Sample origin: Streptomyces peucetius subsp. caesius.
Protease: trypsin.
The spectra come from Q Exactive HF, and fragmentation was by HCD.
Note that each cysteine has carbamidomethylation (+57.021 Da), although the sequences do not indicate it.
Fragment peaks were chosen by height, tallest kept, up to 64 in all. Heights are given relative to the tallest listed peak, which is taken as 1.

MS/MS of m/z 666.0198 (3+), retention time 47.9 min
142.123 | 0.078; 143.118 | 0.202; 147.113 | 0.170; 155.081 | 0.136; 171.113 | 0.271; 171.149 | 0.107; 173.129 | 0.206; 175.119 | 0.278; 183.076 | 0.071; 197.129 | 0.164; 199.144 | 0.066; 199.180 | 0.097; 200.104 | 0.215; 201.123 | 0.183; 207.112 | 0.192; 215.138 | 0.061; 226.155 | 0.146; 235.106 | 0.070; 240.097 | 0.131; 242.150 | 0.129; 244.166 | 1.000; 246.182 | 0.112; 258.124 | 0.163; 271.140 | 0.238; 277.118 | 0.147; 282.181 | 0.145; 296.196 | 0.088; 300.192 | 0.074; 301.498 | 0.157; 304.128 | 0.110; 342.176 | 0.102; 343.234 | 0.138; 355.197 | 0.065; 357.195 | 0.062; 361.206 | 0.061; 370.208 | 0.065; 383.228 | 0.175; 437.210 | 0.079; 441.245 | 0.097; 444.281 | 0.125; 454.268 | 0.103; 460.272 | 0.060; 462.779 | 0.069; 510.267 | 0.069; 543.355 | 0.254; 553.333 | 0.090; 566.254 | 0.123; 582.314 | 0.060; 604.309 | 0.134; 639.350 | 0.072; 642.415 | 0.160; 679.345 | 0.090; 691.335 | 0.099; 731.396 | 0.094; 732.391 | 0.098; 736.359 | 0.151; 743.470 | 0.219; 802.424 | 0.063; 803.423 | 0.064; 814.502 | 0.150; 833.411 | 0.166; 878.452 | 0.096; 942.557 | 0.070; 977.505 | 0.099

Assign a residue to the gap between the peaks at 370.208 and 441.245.
A gap of 71.037 fits alanine (A), residue mass 71.037.

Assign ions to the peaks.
[(147.113, "y1"), (244.166, "y2"), (343.234, "y3"), (444.281, "y4"), (543.355, "y5"), (642.415, "y6"), (743.470, "y7"), (814.502, "y8"), (942.557, "y9"), (171.113, "b2"), (242.150, "b3"), (370.208, "b4"), (441.245, "b5"), (604.309, "b6"), (691.335, "b7"), (226.155, "y2-H2O"), (462.779, "y9-H2O(2+)"), (143.118, "a2"), (271.140, "internal AAQ"), (282.181, "internal TVV-H2O"), (300.192, "internal TVV"), (342.176, "internal AAQA")]

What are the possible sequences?
VAAQAYSSFEQATVVTVPK (confidence 99%)

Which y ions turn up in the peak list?
y1, y2, y3, y4, y5, y6, y7, y8 and y9.

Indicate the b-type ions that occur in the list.
b2, b3, b4, b5, b6 and b7.